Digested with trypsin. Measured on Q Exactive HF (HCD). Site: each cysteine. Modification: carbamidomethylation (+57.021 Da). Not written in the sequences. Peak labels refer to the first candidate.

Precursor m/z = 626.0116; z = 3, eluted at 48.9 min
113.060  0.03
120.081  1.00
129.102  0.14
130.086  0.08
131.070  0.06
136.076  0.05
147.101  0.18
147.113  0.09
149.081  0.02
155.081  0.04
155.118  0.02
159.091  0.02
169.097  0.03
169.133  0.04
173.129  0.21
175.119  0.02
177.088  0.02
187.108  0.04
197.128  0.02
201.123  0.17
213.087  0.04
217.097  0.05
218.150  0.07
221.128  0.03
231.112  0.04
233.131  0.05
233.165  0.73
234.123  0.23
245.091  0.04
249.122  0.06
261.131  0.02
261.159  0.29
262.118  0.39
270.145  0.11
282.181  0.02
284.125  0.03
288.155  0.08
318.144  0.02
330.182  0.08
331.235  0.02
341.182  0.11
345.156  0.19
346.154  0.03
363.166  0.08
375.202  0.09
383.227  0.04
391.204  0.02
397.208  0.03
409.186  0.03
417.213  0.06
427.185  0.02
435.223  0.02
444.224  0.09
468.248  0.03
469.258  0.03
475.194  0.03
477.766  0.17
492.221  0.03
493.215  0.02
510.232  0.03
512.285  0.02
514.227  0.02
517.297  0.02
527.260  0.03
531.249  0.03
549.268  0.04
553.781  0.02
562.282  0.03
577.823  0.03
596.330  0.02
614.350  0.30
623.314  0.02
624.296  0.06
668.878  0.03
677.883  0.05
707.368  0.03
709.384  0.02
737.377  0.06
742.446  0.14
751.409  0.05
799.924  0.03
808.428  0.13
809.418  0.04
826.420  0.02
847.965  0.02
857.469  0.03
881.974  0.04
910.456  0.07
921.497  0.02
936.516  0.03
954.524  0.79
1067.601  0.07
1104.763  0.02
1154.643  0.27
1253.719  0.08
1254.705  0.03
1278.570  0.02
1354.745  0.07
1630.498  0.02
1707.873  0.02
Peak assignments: 147.113 -> y1+ +K | 218.150 -> y2+ +A | 331.235 -> y3+ +L | 517.297 -> y5+ +GE | 614.350 -> y6+ +P | 742.446 -> y7+ +K | 857.469 -> y8+ +D | 954.524 -> y9+ +P | 477.766 -> y9++ | 1067.601 -> y10+ +I | 1154.643 -> y11+ +S | 577.823 -> y11++ | 1253.719 -> y12+ +V | 1354.745 -> y13+ +T | 677.883 -> y13++ | 751.409 -> y14++ +F | 808.428 -> y15++ +N | 881.974 -> y16++ +F | 261.159 -> b2+ +IF | 375.202 -> b3+ +N | 623.314 -> b5+ +FT | 809.418 -> b7+ +VS | 129.102 -> y1-H2O+ | 130.086 -> y1-NH3+ | 201.123 -> y2-NH3+ | 936.516 -> y9-H2O+ | 469.258 -> y9-NH3++ | 668.878 -> y13-H2O++ | 799.924 -> y15-NH3++ | 233.165 -> a2+ | 155.081 -> PG internal | 169.097 -> VS-H2O internal | 187.108 -> VS internal | 213.087 -> PD internal | 221.128 -> FT-CO internal | 231.112 -> FT-H2O internal | 234.123 -> FN-CO internal | 249.122 -> FT internal | 262.118 -> FN internal | 270.145 -> TVS-H2O internal | 284.125 -> PGE internal | 288.155 -> TVS internal | 341.182 -> PDK internal | 345.156 -> NFT-H2O internal | 363.166 -> NFT internal | 397.208 -> PGEL internal | 409.186 -> FNF internal | 435.223 -> FTVS internal | 468.248 -> PGELA internal | 510.232 -> FNFT internal | 624.296 -> PDKPGE internal | 120.081 -> immonium F
Match: IFNFTVSIPDKPGELAK, probability 99%
PTMs: none
Chemical formula: C88H138N20O25
Mass error: -0.7 ppm